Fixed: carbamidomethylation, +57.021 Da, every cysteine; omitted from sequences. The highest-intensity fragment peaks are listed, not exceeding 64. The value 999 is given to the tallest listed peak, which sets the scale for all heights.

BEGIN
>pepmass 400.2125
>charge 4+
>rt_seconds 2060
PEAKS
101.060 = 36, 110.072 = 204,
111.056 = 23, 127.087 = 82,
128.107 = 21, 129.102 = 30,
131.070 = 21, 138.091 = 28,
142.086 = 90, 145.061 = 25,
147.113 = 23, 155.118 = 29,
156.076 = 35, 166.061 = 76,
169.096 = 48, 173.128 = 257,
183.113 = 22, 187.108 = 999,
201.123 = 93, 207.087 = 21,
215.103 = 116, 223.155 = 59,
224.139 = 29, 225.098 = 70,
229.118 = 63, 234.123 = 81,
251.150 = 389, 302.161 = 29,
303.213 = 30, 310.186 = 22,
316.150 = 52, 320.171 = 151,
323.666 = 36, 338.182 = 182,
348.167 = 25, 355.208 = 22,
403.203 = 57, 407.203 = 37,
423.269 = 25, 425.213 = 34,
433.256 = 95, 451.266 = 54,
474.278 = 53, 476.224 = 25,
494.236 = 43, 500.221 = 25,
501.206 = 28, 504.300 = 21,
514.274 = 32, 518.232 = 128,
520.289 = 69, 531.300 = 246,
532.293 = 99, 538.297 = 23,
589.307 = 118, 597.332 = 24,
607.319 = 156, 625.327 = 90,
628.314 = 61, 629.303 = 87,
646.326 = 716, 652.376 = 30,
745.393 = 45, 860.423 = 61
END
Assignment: LHSISSIDVN[Deamidated]GGNRK - 99%
Formula: C66H112N22O24
Cleavages seen: 12 of 14
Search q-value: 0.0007
Neutral mass: 1596.821 Da
Order not shown by the fragments: L1-H2, G12-N13
Matched peaks: 110.072 is imm(H), 129.102 is y_1-H2O, 147.113 is y_1, 173.128 is SI-CO internal, 183.113 is SI-H2O internal, 187.108 is DV-CO internal, 201.123 is SI internal, 207.087 is HS-H2O internal, 215.103 is DV internal, 223.155 is a_2, 225.098 is HS internal, 229.118 is ID internal, 251.150 is b_2, 303.213 is y_2, 310.186 is a_3, 316.150 is SID internal, 320.171 is b_3-H2O, 323.666 is y_6++, 338.182 is b_3, 423.269 is a_4, 425.213 is HSIS internal, 433.256 is b_4-H2O, 451.266 is b_4, 474.278 is y_4, 514.274 is y_5-NH3, 520.289 is b_5-H2O, 531.300 is y_5, 538.297 is b_5, 597.332 is a_6, 607.319 is b_6-H2O, 625.327 is b_6, 629.303 is y_6-NH3, 646.326 is y_6, 745.393 is y_7, 860.423 is y_8

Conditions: The sample originates from Homo sapiens. Sample conditions: material: cultured cells incubated with human plasma; treatment: human plasma and biotin (TurboID proximity labeling); extract: streptavidin pull-down of biotinylated proteins. Digest: trypsin. How were the spectra acquired? On Q Exactive, using HCD.